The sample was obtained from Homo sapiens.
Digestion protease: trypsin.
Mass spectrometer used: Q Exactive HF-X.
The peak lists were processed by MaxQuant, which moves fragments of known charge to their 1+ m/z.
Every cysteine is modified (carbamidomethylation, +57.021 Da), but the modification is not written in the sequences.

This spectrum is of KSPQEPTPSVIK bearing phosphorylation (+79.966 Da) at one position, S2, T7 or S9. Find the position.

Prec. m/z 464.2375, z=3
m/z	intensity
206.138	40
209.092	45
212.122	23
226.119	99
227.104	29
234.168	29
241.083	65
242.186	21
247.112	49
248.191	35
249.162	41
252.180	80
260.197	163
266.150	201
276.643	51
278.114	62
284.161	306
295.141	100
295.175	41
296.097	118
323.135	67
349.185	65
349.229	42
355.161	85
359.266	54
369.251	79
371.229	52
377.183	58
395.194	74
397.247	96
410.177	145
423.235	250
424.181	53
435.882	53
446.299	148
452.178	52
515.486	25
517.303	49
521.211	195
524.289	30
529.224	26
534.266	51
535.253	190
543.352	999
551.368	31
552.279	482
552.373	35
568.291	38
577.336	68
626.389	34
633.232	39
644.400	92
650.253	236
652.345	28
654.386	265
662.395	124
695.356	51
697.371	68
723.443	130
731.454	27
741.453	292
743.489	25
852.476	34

ion(s): b4 at 521.211, b5 at 650.253 and y7 at 741.453 | fits: S2 | does not fit: T7. ion(s): y5 at 543.352, b5 at 650.253 and y7 at 741.453 | fits: S2 | does not fit: S9. The modification sits at S2, so the peptide is KS[Phospho]PQEPTPSVIK.

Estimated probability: 0.99
Peak assignments: [(260.197, "y2"), (359.266, "y3"), (446.299, "y4"), (543.352, "y5"), (644.400, "y6"), (741.453, "y7"), (371.229, "y7²⁺"), (296.097, "b2"), (521.211, "b4"), (650.253, "b5"), (242.186, "y2-H2O"), (626.389, "y6-H2O"), (723.443, "y7-H2O"), (852.476, "y8-H2O"), (295.175, "b3-H3PO4"), (423.235, "b4-H3PO4"), (212.122, "b4-H3PO4²⁺"), (552.279, "b5-H3PO4"), (633.232, "b5-NH3"), (276.643, "b5-H3PO4²⁺"), (209.092, "EP-H2O internal"), (226.119, "PQ internal"), (227.104, "EP internal"), (266.150, "PSV-H2O internal"), (284.161, "PSV internal"), (355.161, "PQE internal"), (397.247, "PSVI internal")]